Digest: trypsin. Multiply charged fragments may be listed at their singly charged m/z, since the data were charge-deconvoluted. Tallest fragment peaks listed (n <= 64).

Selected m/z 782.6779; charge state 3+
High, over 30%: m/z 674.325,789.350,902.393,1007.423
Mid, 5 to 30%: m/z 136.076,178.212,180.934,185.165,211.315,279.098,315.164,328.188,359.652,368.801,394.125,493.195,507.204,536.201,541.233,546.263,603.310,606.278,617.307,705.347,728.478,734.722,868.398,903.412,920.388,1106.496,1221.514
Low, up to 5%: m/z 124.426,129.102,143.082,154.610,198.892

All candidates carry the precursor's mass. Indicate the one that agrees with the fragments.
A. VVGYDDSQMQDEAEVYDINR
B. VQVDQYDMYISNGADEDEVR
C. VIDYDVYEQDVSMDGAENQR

Chosen: C (VIDYDVYEQDVSMDGAENQR).

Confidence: confident, 99%
Peak labels: 136.076 [Imm-Y] | 185.165 [a2] | 279.098 [int DY] | 328.188 [b3] | 394.125 [int DYD] | 493.195 [int DYDV] | 536.201 [int YEQD] | 541.233 [int YDVY] | 546.263 [y4] | 606.278 [b5] | 617.307 [y5] | 674.325 [y6] | 705.347 [b6] | 789.350 [y7] | 868.398 [b7] | 902.393 [y8-H2O] | 920.388 [y8] | 1007.423 [y9] | 1106.496 [y10] | 1221.514 [y11]